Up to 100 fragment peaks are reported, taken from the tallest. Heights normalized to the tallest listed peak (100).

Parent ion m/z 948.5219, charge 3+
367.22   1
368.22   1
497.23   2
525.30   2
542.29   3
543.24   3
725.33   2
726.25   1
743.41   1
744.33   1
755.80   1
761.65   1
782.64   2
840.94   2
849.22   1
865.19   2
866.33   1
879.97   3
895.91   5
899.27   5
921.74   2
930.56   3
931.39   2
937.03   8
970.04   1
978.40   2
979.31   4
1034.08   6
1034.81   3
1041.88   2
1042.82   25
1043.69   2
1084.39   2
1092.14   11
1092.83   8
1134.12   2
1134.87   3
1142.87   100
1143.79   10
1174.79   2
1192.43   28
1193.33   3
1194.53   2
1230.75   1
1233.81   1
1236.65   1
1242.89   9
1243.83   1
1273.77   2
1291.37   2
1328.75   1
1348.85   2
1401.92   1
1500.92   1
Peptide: MGGNTVTVQNLEVVQVDTENK[+8.0142]VILVK[+8.0142] (prob. 99%)
PTMs: a heavy SILAC label on K21 and a heavy SILAC label on K26
Elemental formula: C110[13C]12H211N29[15N]4O41S
Calculated mass: 2842.5445 Da
Explained intensity: 63%
Cleavages seen: 10 of 25
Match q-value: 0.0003
From protein: Large ribosomal subunit protein uL3 (rplC, A6QJ92)
Position in protein: 173-198
Species: Staphylococcus aureus
Measured neutral mass: 2842.544 Da
Order not shown by the fragments: M1-N4, E12-V13, V14-V16, D17-K26
Identified fragments:
- b6-H2O, 542.29
- y15^2+, 865.19
- y16^2+, 921.74
- y17^2+, 978.40
- y18^2+, 1042.82
- y19^2+, 1092.14
- y20^2+, 1142.87
- y10, 1174.79
- y21^2+, 1192.43
- y22^2+, 1242.89
- y13, 1500.92

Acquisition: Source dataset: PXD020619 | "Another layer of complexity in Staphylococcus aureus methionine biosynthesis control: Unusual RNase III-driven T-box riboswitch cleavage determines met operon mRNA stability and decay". Species of origin: Staphylococcus aureus subsp. aureus str. Newman. The sample: strain: Newman; material: cells; medium: chemically defined medium without methionine; treatment: methionine addition after methionine deprivation; dose: 10 mM methionine. Proteolysis: trypsin. Expect fragment mass errors of up to 0.5 m/z.